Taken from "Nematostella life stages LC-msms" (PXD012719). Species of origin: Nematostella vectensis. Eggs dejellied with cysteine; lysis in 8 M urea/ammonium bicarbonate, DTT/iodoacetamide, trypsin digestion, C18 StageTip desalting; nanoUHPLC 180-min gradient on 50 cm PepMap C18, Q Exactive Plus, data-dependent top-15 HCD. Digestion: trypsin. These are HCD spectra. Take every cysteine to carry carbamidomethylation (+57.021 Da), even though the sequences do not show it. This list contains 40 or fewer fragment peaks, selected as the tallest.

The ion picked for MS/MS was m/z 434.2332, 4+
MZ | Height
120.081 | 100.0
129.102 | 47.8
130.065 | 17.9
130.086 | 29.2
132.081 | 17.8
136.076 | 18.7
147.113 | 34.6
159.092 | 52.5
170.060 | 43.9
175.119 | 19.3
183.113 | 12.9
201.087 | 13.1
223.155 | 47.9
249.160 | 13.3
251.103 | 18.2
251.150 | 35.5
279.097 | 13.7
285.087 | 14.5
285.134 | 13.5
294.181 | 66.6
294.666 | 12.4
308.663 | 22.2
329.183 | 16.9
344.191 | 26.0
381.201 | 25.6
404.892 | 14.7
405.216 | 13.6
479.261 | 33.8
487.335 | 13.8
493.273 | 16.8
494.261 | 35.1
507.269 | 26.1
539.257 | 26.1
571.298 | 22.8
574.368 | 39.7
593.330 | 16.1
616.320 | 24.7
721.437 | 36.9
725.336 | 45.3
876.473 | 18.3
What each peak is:
imm(F): 120.08
y1-H2O: 129.10
y1-NH3: 130.09
y1: 147.11
internal-AE: 201.09
a2: 223.16
b2: 251.15
internal-FH: 285.13
y2: 294.18
b5 2+: 308.66
b9 3+: 381.20
y3-H2O: 405.22
b4: 479.26
y4: 494.26
b8 2+: 507.27
b9 2+: 571.30
y5: 593.33
b5: 616.32
b7: 876.47
Interpretation: HILDHIFHQVAEFK
Conf.: confident, 99%
Calculated monoisotopic mass: 1732.9049 Da
Mass error: -0.7 ppm
Matched intensity: 56%
Protein match: Intraflagellar transport protein 52 homolog (NEMVEDRAFT_v1g239245, A7RLY9)
Organism: Nematostella vectensis
Observed mass: 1732.904 Da